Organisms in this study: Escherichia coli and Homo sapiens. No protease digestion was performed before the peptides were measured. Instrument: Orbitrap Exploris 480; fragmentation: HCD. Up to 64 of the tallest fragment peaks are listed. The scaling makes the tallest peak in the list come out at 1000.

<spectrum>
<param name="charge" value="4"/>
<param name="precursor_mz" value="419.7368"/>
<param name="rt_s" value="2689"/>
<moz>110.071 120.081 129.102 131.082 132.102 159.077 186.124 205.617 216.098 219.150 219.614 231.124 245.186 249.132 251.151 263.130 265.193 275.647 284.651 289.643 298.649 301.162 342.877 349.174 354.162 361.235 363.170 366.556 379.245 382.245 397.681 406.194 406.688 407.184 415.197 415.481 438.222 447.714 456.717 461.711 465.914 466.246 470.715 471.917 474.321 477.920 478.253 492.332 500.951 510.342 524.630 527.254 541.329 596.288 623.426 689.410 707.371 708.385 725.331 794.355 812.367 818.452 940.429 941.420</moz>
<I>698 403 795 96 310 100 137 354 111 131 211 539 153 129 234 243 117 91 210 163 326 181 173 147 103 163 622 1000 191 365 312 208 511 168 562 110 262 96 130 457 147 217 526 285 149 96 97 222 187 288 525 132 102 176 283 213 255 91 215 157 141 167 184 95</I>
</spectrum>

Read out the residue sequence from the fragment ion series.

With a charge of 4+, the precursor at m/z 419.7368 amounts to 1674.918 Da as a neutral molecule.

We read the y series from the C-terminus, starting from water plus a proton (19.018):
y1 132.102: +113.084 = L/I
y2 245.186: +113.084 = L/I
y3 382.245: +137.059 = H
y4 510.342: +128.097 = K
y5 623.426: +113.084 = L/I
MH+ - last y ion: 1052.50 = a stretch of undetermined residues

The b ladder begins at 1.007 (a proton) and is read from the N-terminus:
b? 301.162: +300.155 = a stretch of undetermined residues
b? 438.222: +137.060 = H
b? 596.288: +158.066 = a gap consistent with A + S, or G + T
b? 725.331: +129.043 = E
b? 812.367: +87.036 = S
b? 940.429: +128.062 = Q

Joining the ladders at b 940.429 and y 623.426: 113.08 = L/I

From these steps alone: {300.155}H{158.066}ESQLLKHLL. Mass does not tell L from I, so L stands for either.

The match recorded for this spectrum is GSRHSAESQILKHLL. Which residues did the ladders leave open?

300.155 = GSR (calculated 300.155)
158.066 = SA (calculated 158.069)
Whole peptide: calculated 1674.917 Da, measured 1674.918.

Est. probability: 0.99
Labelled peaks: y1+ at 132.102, y2+ at 245.186, y3+ at 382.245, y4+ at 510.342, y5+ at 623.426, b3+ at 301.162, b4+ at 438.222, b4++ at 219.614, b5++ at 263.130, b6+ at 596.288, b6++ at 298.649, b7+ at 725.331, b7++ at 363.170, b8+ at 812.367, b8++ at 406.688, b9+ at 940.429, b9++ at 470.715, b10++ at 527.254, b13+++ at 477.920, y4-H2O+ at 492.332, b6-H2O++ at 289.643, b7-H2O++ at 354.162, b8-H2O+ at 794.355, b8-H2O++ at 397.681, b9-H2O++ at 461.711, b13-H2O++ at 707.371, prec-NH3++++ at 415.481, internal SA-CO at 131.082, internal SA at 159.077, internal SQ at 216.098, internal HL at 251.151, internal LKH at 379.245, imm H at 110.071, b13+++ isotope at 478.253